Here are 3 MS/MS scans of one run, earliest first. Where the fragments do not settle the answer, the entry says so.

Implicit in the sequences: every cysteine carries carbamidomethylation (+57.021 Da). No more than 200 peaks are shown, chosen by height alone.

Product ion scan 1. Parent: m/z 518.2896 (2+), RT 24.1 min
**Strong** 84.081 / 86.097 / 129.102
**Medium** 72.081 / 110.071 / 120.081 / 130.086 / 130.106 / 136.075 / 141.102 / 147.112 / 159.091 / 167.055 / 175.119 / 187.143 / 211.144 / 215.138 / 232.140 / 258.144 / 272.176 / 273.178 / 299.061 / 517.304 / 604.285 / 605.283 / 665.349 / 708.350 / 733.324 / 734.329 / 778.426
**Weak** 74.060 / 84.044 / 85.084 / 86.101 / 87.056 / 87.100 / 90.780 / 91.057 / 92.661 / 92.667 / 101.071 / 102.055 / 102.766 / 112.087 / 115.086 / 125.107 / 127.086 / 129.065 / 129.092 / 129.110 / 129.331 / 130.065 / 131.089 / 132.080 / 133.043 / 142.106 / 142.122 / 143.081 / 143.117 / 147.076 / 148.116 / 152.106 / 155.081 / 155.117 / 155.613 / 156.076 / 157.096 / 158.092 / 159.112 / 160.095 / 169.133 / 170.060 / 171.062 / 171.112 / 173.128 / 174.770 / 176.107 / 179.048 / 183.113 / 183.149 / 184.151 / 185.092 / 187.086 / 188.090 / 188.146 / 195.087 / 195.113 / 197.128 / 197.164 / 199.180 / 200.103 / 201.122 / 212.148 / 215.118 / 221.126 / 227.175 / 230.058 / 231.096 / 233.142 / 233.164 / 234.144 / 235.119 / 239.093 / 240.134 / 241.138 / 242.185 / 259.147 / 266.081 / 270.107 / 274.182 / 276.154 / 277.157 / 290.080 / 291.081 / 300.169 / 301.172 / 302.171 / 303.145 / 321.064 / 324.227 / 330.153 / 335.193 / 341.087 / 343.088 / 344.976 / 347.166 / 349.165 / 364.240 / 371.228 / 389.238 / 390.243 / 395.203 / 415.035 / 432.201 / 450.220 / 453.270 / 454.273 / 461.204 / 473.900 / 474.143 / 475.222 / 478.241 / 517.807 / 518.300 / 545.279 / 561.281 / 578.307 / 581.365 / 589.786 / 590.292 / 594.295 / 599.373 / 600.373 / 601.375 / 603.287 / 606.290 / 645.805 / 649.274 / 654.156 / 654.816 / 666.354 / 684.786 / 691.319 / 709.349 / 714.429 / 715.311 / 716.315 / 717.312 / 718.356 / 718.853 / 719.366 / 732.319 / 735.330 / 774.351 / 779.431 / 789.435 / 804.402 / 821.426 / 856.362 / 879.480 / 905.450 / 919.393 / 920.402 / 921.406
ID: [Carbamyl]-LTISKDTSK
Confidence: 0.70
Observed mass: 1034.565 Da
Peak identities:
74.060: immonium T
84.081: immonium K-NH3
85.084: immonium K-NH3 isotope
86.097: immonium L/I
87.100: immonium L/I isotope
129.102: a1
130.086: y1-NH3
131.089: y1-NH3 isotope
147.112: y1
148.116: y1 isotope
157.096: b1
240.134: b2-H2O
258.144: b2
259.147: b2 isotope
302.171: internal TIS
335.193: y3
371.228: b3
432.201: y4-H2O
450.220: y4
561.281: y5-NH3
578.307: y5
665.349: y6
666.354: y6 isotope
778.426: y7
779.431: y7 isotope
879.480: y8

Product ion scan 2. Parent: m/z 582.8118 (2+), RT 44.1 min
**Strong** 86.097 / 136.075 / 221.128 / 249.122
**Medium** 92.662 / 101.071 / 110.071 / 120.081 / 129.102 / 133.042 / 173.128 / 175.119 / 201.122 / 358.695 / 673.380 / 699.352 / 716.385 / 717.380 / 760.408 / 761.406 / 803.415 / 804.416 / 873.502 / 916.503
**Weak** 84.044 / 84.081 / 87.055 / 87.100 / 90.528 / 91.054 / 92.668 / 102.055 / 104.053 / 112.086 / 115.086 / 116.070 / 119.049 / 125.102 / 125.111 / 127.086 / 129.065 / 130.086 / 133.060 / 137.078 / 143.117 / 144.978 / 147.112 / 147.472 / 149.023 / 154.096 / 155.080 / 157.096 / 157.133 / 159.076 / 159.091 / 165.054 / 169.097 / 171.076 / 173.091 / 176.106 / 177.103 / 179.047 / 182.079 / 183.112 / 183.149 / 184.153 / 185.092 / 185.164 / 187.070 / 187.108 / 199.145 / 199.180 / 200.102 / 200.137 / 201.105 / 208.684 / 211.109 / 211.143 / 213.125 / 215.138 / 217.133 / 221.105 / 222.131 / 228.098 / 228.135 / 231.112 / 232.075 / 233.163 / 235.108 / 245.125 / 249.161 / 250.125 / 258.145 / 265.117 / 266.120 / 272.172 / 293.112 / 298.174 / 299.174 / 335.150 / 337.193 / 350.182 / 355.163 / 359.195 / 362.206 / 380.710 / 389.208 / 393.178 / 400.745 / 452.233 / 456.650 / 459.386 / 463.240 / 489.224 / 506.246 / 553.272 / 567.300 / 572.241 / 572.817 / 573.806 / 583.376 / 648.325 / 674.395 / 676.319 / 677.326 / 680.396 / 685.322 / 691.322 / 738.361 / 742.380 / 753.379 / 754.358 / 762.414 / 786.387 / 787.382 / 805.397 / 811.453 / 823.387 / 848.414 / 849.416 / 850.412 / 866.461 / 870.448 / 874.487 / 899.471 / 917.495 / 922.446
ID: TFISPIK[Carbamyl]CR
Confidence: 0.90
Share of listed intensity explained: 47% | Observed mass: 1163.609 Da
Peak identities:
86.097: immonium L/I
87.100: immonium L/I isotope
112.086: immonium R-NH3
120.081: immonium F
133.042: immonium C(cam)
157.096: internal SP-CO
173.128: internal IS-CO
175.119: y1
183.112: internal IS-H2O
183.149: internal PI-CO
184.153: internal PI-CO isotope
185.092: internal SP
201.122: internal IS
211.143: internal PI
221.128: a2
222.131: a2 isotope
231.112: b2-H2O
249.122: b2
250.125: b2 isotope
298.174: internal ISP
335.150: y2
350.182: y5-NH3²⁺
358.695: y5²⁺
359.195: y5²⁺ isotope
362.206: b3
489.224: y3-NH3
506.246: y3
573.806: precursor-H2O²⁺
699.352: y5-NH3
716.385: y5
786.387: y6-NH3
803.415: y6
804.416: y6 isotope
899.471: y7-NH3
916.503: y7

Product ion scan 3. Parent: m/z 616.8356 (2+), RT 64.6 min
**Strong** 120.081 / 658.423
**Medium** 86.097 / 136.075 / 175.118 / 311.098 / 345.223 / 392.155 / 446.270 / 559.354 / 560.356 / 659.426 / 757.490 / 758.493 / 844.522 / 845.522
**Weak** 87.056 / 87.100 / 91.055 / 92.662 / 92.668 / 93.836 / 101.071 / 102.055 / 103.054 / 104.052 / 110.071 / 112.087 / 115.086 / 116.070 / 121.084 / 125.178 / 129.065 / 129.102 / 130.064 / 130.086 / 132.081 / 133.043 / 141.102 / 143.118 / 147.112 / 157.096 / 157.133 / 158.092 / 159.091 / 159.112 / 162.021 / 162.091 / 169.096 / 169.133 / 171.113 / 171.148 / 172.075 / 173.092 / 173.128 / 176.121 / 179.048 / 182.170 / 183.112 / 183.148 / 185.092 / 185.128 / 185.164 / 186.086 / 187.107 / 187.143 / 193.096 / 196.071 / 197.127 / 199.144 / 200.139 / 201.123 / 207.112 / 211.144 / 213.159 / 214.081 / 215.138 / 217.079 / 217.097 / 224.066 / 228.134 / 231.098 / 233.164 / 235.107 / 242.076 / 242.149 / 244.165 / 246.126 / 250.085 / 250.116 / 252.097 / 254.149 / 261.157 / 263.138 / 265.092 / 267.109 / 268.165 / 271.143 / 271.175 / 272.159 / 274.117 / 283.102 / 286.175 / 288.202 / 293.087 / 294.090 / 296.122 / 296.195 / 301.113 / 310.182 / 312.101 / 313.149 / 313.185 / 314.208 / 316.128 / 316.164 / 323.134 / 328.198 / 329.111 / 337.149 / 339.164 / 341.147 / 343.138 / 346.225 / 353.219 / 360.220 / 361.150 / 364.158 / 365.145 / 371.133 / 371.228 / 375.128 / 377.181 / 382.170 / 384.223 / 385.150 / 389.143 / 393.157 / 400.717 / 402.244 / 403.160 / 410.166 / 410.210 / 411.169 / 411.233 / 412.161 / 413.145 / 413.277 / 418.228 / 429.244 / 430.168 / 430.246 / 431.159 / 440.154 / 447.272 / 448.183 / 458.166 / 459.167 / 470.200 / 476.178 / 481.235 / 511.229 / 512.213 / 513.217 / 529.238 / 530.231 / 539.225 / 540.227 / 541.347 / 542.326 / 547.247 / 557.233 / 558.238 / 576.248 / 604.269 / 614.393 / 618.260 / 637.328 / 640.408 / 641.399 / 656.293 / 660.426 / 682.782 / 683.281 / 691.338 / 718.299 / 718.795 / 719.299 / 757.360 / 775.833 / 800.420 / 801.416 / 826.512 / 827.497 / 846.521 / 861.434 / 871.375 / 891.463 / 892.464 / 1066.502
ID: D[Dehydrated]GSFSVVITGLR
Confidence: 0.80
Other possibilities: DGS[Dehydrated]FSVVITGLR (0.05)
Too few site-determining ions to place the modification firmly.
Observed mass: 1231.657 Da
Peak identities, taking the likeliest candidate:
86.097: immonium L/I
87.100: immonium L/I isotope
112.087: immonium R-NH3
120.081: immonium F
121.084: immonium F isotope
143.118: internal GL-CO
158.092: y1-NH3
159.112: internal SV-CO
169.096: internal SV-H2O
171.113: internal GL
171.148: internal VV-CO
175.118: y1
176.121: y1 isotope
185.164: internal VI-CO
187.107: internal SV
187.143: internal IT-CO
197.127: internal IT-H2O
199.144: internal VV
207.112: internal SF-CO
213.159: internal VI
214.081: a3
215.138: internal IT
217.097: internal SF-H2O
224.066: b3-H2O
235.107: internal SF
242.076: b3
254.149: internal ITG-H2O
268.165: internal SVV-H2O
271.175: y2-NH3
272.159: internal ITG
286.175: internal SVV
288.202: y2
296.195: internal VIT-H2O
314.208: internal VIT
328.198: y3-NH3
345.223: y3
346.225: y3 isotope
361.150: a4
371.133: b4-H2O
371.228: internal VITG
389.143: b4
413.277: internal VVIT
429.244: y4-NH3
430.246: y4-NH3 isotope
446.270: y4
447.272: y4 isotope
448.183: a5
458.166: b5-H2O
459.167: b5-H2O isotope
476.178: b5
541.347: y5-H2O
542.326: y5-NH3
557.233: b6-H2O
558.238: b6-H2O isotope
559.354: y5
560.356: y5 isotope
640.408: y6-H2O
641.399: y6-NH3
658.423: y6
659.426: y6 isotope
660.426: y6 2nd isotope
757.490: y7
758.493: y7 isotope
826.512: y8-H2O
827.497: y8-NH3
844.522: y8
845.522: y8 isotope
846.521: y8 2nd isotope

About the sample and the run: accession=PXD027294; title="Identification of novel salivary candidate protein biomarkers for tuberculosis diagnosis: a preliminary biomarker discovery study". Species of origin: Homo sapiens. Saliva from people presenting with symptoms suggestive of tuberculosis was profiled by label-free shotgun proteomics to find candidate diagnostic protein biomarkers. Eleven confirmed TB cases were age-matched with eleven patients with other respiratory diseases, and pooled TB and non-TB samples were also run. Proteolysis was carried out with trypsin. Instrument used: Q Exactive. Fragmentation used: HCD.